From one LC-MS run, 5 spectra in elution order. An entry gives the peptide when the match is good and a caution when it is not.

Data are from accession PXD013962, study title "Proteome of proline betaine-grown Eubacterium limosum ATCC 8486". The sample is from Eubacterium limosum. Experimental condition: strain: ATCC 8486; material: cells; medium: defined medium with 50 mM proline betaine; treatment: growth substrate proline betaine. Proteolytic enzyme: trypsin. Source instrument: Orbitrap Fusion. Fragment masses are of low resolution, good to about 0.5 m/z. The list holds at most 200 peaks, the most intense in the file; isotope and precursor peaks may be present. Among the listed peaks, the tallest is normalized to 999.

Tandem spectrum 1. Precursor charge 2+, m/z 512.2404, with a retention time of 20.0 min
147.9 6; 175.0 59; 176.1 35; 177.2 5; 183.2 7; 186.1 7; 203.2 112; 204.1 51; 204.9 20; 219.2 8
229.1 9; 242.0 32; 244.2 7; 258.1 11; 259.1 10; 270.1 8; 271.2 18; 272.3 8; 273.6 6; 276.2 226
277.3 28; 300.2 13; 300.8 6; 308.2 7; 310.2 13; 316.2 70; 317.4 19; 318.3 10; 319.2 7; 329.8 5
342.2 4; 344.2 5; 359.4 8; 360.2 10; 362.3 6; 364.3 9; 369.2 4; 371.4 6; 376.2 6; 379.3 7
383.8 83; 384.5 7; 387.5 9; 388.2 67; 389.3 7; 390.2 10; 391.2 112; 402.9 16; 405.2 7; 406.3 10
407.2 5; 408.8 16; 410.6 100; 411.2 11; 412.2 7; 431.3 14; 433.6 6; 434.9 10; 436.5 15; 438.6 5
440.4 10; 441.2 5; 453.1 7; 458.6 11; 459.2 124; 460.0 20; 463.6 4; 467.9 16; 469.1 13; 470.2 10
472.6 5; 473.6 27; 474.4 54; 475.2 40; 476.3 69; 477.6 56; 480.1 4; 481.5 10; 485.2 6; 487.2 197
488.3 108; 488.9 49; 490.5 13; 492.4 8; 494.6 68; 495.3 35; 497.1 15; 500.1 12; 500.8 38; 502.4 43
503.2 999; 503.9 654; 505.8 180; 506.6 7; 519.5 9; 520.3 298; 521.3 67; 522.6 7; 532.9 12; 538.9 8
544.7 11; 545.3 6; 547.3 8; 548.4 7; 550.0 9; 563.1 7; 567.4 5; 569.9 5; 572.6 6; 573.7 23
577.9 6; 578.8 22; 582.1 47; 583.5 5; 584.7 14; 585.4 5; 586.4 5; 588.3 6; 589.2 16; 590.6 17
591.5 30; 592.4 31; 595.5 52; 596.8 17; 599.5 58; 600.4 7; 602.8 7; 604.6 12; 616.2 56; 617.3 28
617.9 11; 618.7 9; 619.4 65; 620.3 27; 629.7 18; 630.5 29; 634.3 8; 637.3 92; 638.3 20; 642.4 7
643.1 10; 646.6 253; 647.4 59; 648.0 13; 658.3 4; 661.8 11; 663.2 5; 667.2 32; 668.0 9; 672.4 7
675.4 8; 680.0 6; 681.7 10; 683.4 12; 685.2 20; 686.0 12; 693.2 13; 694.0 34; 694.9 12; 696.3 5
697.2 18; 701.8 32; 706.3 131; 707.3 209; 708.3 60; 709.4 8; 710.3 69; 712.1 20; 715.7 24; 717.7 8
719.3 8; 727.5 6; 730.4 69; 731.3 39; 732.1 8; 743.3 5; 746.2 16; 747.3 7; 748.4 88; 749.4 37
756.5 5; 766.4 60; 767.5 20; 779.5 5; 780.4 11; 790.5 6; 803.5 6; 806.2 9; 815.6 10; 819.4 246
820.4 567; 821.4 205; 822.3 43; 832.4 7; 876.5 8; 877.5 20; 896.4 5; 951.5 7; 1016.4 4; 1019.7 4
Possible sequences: {"QEFVEDTR": 0.95}
Modified residues: none; Matched intensity: 31%; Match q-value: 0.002
Peak labels:
y1: 175.0
y2: 276.2
y6++: 383.8
b3-NH3: 388.2
b3-NH3 isotope: 389.3
y3: 391.2
b4-NH3: 487.2
precursor-H2O++: 503.2
y4: 520.3
y4 isotope: 521.3
b5-NH3: 616.2
b5-NH3 isotope: 617.3
y5: 619.4
y5 isotope: 620.3
b6-H2O: 730.4
b6 or y6-H2O: 748.4
y6: 766.4
y6 isotope: 767.5

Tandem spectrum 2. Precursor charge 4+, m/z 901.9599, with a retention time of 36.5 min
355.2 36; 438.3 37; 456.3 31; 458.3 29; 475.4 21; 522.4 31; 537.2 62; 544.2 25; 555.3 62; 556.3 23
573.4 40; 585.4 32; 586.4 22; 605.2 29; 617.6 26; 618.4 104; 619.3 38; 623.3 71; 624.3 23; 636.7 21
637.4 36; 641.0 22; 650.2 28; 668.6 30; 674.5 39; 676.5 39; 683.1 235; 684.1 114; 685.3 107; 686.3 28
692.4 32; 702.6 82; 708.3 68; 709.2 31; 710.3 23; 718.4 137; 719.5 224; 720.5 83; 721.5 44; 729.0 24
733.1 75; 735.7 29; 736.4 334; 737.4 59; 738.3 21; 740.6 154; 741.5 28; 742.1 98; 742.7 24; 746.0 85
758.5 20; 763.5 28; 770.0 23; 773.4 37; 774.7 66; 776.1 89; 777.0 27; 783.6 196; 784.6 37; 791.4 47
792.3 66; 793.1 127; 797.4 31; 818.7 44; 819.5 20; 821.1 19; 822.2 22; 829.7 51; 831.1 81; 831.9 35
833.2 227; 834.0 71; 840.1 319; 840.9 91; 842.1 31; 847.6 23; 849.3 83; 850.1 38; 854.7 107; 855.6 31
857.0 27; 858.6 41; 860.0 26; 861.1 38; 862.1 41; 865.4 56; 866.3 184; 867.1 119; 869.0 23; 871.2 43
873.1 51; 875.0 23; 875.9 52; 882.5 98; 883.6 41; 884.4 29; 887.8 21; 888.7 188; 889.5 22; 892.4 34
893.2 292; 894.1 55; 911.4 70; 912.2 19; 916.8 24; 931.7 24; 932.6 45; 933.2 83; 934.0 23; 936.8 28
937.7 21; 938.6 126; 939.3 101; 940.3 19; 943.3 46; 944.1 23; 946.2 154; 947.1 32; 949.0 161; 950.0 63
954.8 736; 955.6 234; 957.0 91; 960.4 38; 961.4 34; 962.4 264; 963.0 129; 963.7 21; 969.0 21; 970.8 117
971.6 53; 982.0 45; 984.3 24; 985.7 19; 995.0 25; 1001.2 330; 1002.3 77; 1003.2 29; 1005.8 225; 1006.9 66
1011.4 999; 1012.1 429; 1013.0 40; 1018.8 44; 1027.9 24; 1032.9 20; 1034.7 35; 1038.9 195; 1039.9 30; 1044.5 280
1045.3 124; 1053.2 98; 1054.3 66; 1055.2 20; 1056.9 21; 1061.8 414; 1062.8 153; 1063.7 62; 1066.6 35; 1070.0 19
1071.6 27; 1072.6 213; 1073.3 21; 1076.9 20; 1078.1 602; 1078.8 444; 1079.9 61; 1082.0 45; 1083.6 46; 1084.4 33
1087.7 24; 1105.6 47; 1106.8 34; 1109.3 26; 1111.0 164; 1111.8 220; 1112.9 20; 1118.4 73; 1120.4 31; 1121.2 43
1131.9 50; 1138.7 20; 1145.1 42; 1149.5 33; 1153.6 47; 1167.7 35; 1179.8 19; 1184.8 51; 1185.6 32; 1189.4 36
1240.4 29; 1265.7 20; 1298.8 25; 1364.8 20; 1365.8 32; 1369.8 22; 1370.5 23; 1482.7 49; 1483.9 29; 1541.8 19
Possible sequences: unassigned

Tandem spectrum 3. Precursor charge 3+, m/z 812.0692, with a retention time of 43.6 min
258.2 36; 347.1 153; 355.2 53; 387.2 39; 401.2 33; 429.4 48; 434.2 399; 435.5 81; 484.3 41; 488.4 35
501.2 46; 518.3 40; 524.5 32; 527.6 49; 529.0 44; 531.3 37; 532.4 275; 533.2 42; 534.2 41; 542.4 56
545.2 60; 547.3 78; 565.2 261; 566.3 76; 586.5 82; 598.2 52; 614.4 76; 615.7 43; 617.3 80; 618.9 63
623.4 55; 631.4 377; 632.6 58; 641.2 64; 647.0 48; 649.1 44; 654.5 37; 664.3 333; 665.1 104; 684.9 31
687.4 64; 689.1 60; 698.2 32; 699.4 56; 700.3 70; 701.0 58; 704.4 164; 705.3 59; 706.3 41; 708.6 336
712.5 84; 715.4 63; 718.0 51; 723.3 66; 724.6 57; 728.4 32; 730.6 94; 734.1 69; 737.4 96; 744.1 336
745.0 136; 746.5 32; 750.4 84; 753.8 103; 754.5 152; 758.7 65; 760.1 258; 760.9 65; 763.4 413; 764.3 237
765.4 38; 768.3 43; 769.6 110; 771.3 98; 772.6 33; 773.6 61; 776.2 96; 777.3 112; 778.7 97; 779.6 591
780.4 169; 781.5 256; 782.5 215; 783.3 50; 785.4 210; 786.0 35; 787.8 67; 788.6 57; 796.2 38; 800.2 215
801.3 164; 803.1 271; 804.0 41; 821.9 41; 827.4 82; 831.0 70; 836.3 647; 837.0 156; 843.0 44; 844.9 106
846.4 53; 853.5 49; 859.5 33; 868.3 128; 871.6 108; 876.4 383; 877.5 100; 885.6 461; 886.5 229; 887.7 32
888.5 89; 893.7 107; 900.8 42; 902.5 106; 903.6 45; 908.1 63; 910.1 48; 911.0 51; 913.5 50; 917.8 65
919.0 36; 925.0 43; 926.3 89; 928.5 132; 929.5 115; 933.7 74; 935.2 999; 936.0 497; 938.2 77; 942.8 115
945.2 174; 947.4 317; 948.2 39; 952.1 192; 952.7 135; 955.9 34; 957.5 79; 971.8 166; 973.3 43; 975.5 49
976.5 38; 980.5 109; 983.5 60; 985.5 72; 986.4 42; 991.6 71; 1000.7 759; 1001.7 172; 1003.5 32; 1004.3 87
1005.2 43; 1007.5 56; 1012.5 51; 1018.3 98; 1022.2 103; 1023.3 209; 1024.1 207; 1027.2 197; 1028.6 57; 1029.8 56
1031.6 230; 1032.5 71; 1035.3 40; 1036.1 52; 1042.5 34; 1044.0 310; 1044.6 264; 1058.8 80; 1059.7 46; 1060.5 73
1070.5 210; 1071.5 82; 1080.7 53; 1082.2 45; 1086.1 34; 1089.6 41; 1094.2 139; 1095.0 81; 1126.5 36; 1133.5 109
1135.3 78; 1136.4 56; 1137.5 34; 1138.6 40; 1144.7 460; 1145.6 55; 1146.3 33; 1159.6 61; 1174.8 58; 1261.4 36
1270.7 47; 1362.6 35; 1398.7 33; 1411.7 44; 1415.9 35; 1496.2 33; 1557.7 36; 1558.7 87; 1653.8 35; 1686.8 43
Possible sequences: none found

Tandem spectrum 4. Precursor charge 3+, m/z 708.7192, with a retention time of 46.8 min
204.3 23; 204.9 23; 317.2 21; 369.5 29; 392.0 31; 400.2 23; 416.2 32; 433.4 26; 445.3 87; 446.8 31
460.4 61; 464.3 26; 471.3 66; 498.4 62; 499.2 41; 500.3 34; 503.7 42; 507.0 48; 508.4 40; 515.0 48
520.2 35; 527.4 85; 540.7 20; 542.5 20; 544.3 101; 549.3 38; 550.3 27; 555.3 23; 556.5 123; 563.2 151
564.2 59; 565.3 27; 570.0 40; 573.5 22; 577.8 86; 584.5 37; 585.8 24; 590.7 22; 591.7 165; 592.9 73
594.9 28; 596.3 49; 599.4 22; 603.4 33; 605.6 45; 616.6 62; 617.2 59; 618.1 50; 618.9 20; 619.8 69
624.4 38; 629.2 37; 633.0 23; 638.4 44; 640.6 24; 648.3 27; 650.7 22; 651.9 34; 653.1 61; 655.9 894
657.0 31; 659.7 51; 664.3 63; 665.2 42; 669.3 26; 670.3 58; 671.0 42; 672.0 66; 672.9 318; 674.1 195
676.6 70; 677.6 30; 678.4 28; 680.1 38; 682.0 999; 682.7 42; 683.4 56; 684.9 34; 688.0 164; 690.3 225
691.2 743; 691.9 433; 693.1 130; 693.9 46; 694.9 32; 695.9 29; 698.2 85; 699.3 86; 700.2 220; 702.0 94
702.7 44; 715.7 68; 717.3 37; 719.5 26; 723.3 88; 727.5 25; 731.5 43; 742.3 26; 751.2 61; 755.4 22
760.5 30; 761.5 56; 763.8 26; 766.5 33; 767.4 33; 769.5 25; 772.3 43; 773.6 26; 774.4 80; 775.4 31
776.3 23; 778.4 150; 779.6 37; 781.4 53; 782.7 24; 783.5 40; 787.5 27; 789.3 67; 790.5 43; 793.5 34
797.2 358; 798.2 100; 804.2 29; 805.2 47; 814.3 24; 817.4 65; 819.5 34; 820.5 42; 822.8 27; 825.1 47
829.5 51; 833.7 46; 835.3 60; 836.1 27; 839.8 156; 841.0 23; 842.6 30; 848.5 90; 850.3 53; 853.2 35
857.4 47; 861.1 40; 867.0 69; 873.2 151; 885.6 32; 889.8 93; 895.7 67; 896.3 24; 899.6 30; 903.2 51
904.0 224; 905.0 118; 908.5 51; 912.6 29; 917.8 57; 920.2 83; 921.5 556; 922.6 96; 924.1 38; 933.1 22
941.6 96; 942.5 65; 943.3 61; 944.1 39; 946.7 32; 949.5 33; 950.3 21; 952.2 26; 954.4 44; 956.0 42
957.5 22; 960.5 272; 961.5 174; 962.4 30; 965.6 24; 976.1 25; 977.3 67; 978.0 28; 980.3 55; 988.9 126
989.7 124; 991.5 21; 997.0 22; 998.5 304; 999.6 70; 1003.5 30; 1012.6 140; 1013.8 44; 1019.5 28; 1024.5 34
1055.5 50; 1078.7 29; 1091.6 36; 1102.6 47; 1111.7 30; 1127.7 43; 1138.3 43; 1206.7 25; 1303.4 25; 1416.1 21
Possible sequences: {"VALNEKDEIIGYSFVQLGK with an M+1 precursor": 0.90}
Modified residues: none; Matched intensity: 21%
Peak labels:
y3: 317.2
y4: 445.3
b5 or y5-NH3: 527.4
y5: 544.3
y10++: 556.5
b10++: 563.2
b11++: 591.7
y6: 691.2
y7: 778.4
y7 isotope: 779.6
b15++: 839.8
b16++: 904.0
y8: 941.6
y8 isotope: 942.5
b17++: 960.5
b18++: 988.9
y9: 998.5
y9 isotope: 999.6
b9 or y18++: 1012.6
y10: 1111.7

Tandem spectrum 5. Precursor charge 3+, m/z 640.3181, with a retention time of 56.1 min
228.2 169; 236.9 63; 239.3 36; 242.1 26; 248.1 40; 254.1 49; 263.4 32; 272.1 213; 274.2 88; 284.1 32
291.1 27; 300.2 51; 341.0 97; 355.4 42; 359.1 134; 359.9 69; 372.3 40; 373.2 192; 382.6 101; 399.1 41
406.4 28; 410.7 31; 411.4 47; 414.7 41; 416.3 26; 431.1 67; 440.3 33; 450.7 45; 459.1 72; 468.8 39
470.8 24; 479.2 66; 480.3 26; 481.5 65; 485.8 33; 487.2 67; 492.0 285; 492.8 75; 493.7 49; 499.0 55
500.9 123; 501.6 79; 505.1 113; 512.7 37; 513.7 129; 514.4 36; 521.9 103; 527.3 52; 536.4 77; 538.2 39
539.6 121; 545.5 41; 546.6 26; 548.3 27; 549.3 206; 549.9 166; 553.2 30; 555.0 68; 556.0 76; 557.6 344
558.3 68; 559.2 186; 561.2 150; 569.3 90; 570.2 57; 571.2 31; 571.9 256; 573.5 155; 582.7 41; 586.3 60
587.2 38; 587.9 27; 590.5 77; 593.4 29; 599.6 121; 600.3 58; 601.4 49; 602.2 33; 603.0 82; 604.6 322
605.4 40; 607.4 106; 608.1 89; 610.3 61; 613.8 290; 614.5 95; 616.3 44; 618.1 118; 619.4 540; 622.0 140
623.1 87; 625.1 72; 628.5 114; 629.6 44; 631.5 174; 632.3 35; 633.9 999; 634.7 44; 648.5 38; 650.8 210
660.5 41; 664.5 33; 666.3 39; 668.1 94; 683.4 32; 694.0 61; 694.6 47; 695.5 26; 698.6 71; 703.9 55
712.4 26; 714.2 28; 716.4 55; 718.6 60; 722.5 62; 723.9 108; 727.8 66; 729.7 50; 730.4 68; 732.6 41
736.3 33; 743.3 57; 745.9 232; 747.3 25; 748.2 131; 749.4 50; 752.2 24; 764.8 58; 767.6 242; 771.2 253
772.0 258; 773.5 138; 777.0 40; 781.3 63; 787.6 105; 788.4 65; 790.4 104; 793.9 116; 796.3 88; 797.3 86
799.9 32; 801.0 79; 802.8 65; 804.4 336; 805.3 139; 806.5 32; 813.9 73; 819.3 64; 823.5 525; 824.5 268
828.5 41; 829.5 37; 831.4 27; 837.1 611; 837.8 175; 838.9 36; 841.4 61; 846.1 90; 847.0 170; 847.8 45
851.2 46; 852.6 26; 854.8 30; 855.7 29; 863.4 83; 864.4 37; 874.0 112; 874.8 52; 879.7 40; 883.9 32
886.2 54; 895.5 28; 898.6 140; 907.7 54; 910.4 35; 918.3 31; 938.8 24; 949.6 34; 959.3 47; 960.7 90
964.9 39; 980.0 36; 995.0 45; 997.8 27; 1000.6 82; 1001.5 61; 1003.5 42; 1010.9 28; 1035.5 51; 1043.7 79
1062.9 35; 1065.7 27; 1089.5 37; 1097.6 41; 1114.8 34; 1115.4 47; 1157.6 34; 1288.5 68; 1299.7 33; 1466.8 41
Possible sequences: no confident match